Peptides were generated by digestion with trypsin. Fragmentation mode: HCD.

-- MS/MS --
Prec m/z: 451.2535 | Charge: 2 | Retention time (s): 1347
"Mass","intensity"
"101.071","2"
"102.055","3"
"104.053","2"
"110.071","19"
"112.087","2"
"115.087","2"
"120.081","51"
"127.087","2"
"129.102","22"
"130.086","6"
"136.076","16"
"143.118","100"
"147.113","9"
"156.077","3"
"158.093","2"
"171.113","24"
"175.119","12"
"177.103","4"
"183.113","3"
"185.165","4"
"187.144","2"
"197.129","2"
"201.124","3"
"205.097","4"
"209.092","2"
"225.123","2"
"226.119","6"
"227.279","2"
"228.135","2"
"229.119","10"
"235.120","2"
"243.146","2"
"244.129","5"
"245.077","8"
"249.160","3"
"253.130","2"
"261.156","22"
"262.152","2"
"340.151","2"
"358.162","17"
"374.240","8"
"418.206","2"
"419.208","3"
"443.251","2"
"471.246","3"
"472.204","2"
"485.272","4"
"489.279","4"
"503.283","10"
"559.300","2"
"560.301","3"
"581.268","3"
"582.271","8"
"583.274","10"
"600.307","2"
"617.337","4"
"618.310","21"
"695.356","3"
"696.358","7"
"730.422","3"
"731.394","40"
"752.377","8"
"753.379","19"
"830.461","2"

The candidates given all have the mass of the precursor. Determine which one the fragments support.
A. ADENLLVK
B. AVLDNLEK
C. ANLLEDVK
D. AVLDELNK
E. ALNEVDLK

The peptide is AVLDELNK (D).

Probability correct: 99%
Peaks accounted for: {"102.06": "E immonium", "129.10": "y1-H2O", "130.09": "y1-NH3", "143.12": "a2", "147.11": "y1", "171.11": "b2", "201.12": "int(LD-CO)", "228.14": "int(LN)", "229.12": "int(LD)", "243.15": "y2-H2O", "244.13": "y2-NH3", "245.08": "int(DE)", "261.16": "y2", "340.15": "int(LDE-H2O)", "358.16": "int(LDE)", "374.24": "y3", "471.25": "int(LDEL)", "472.20": "int(DELN)", "485.27": "y4-H2O", "503.28": "y4", "618.31": "y5", "731.39": "y6", "830.46": "y7"}